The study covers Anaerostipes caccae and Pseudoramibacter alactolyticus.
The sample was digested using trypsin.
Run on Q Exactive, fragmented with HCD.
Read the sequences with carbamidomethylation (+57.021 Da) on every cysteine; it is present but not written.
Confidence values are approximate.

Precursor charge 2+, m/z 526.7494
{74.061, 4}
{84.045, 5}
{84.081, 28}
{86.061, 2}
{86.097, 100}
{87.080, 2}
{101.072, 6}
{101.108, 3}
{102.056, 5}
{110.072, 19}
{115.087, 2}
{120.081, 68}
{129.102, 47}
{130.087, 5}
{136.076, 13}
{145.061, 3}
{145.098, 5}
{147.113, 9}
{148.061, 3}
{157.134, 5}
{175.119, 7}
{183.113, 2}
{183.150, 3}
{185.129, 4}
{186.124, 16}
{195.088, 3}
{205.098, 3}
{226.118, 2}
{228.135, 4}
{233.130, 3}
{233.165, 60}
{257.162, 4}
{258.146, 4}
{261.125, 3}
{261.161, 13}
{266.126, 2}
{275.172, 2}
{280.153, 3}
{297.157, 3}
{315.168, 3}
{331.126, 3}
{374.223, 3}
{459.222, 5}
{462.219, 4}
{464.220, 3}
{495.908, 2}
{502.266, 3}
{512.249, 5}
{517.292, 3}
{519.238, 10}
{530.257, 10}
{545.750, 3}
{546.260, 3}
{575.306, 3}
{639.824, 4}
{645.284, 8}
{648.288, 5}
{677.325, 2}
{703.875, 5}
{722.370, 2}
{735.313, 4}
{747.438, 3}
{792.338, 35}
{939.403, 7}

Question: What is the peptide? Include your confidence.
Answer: LFGSEGKADE 99%

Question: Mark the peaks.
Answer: 84.045: immonium E-H2O, 84.081: immonium K-NH3, 86.097: immonium L/I, 101.108: immonium K, 102.056: immonium E, 120.081: immonium F, 145.061: internal GS, 148.061: y1, 186.124: internal GK, 205.098: internal FG, 233.165: a2, 257.162: internal GKA, 261.161: b2, 297.157: internal EGK-H2O, 315.168: internal EGK, 331.126: internal GSEG, 462.219: y4, 519.238: y5, 648.288: y6, 735.313: y7, 792.338: y8, 939.403: y9

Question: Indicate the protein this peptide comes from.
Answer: Fructose-1,6-bisphosphate aldolase, class II (fba, B0MEJ1, Anaerostipes caccae), residues 280 to 289.

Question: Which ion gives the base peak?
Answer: Assignment for m/z 86.097: immonium L/I, i.e. the immonium ion of leucine or isoleucine.

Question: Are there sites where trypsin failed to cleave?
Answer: The count is 1, after K7.